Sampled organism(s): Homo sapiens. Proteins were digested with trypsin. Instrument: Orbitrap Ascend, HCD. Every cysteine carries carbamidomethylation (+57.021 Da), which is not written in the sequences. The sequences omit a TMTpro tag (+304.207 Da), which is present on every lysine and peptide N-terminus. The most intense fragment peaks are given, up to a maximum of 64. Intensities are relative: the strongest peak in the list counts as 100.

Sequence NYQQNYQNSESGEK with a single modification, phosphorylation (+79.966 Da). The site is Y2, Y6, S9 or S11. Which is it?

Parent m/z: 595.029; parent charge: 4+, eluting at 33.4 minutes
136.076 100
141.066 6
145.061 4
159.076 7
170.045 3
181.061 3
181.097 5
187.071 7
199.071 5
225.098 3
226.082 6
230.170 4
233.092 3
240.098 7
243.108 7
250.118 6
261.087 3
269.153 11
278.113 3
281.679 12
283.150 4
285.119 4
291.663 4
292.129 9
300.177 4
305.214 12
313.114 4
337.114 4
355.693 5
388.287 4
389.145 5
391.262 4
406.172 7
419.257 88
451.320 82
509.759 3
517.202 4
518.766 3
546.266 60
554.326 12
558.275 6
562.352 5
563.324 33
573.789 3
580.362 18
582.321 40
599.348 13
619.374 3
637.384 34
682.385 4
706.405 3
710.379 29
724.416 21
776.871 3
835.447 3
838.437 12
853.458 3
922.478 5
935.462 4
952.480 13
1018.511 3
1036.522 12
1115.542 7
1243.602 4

A modification at S9 accounts for y4 at 724.416 and y5 at 853.458, whereas one at S11 does not. The ion evidence from b6 at 1115.542 and b7 at 1243.602 matches a modified S9 and not a modification on Y6. Judged by b2 at 582.321, b3 at 710.379 and b5 at 952.480, the fit is to S9 and not to Y2. With the modification at S9, the peptide reads NYQQNYQNS(ph)ESGEK.

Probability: 0.99
Labelled peaks: 451.320 [y1]; 580.362 [y2]; 637.384 [y3]; 724.416 [y4]; 853.458 [y5]; 419.257 [b1]; 582.321 [b2]; 710.379 [b3]; 838.437 [b4]; 952.480 [b5]; 1115.542 [b6]; 1243.602 [b7]; 562.352 [y2-H2O]; 281.679 [y2-H2O^2+]; 619.374 [y3-H2O]; 706.405 [y4-H2O]; 835.447 [y5-H2O]; 922.478 [y6-H3PO4]; 1036.522 [y7-H3PO4]; 518.766 [y7-H3PO4^2+]; 935.462 [b5-NH3]; 391.262 [a1]; 554.326 [a2]; 682.385 [a3]; 145.061 [internal SG]; 159.076 [internal GE-CO]; 187.071 [internal GE]; 243.108 [internal QN]; 250.118 [internal NY-CO]; 278.113 [internal NY]; 292.129 [internal YQ]; 406.172 [internal QNY]; 136.076 [immonium Y]; 305.214 [whole tag]